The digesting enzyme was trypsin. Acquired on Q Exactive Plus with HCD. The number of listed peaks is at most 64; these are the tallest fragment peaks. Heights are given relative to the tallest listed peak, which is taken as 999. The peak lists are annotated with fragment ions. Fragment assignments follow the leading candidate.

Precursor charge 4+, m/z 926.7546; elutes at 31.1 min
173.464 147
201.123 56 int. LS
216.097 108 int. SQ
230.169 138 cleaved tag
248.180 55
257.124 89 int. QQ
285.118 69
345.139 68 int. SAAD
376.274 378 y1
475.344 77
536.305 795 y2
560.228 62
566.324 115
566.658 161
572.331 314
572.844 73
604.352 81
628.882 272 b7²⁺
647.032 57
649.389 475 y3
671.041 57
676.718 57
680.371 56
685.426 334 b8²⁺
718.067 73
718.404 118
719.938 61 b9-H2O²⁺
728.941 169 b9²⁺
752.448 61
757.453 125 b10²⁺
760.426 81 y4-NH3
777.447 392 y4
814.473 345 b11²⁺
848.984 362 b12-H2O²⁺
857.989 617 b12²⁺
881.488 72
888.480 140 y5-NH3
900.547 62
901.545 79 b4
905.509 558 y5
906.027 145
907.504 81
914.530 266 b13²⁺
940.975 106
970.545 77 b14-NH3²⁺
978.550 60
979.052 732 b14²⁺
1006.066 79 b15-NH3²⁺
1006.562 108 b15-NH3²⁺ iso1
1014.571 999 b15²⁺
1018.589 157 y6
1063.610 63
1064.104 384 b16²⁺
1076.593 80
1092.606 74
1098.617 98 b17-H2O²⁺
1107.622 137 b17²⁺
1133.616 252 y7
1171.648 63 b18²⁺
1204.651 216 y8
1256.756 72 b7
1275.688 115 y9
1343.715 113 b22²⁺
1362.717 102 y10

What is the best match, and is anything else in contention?
[TMT6plex]-AQK[TMT6plex]DELILSGNSLEAVSQSAADIQQIC[Carbamidomethyl]K[TMT6plex], 99%

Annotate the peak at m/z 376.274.
The peak at m/z 376.274 is y1: the last residue (K), charge 1+.

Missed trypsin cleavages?
Cleavage did not occur after K3; the total is 1.

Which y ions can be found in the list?
y1, y2, y3, y4, y5, y6, y7, y8, y9 and y10.